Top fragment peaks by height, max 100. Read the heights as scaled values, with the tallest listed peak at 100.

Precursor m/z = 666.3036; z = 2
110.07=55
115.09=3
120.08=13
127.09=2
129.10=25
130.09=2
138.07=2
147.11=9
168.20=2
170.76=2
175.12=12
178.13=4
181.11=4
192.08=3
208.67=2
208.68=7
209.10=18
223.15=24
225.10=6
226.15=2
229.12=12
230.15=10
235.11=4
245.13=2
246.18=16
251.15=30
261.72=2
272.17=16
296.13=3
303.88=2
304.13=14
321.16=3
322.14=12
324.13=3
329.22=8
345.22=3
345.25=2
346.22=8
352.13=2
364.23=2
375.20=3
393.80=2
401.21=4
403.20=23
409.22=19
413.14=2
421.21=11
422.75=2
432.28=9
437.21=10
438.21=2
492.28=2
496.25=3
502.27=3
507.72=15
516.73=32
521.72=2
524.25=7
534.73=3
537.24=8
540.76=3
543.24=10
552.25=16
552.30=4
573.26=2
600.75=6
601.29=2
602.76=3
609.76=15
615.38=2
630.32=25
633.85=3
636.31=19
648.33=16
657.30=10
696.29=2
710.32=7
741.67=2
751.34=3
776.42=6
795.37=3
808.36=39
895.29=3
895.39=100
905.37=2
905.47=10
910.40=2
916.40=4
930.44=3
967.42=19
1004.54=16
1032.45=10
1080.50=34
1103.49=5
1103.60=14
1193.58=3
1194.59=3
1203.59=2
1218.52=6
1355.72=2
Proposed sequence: IDAHSGDVC[+57.0215]TTR
Probability: 99%
Mods: carbamidomethylation on C9; Formula: C52H86N18O21S; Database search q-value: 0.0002; From protein: Protocadherin-16 (DCHS1, Q96JQ0)
Interpreted peaks:
175.12,y_1
537.24,y_4
636.31,y_5
751.34,y_6
808.36,y_7
895.39,y_8
1032.45,y_9
516.73,y_9(2+)
1103.49,y_10
552.25,y_10(2+)
1218.52,y_11
609.76,y_11(2+)
229.12,b_2
437.21,b_4
524.25,b_5
696.29,b_7
795.37,b_8
507.72,y_9-H2O(2+)
543.24,y_10-H2O(2+)
600.75,y_11-H2O(2+)
409.22,a_4
496.25,a_5
657.30,precursor-H2O(2+)
181.11,int(AH-CO)
209.10,int(AH)
225.10,int(HS)
296.13,int(AHS)
324.13,int(DAH)
110.07,imm(H)
Likely co-fragmented peptide: HLLGAEHGDEPR/2 at m/z 665.83, with b_2 251.15, y_2 272.17, b_3 364.23, y_3 401.21, y_5 573.26, y_6 710.32, y_8 910.40, b_9 930.44, y_9 967.42, y_10 1080.50, y_11 1193.58

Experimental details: The sample was sourced from Homo sapiens. The peptides come from proteins digested with trypsin. MS2 spectra: HCD, acquired on Q Exactive.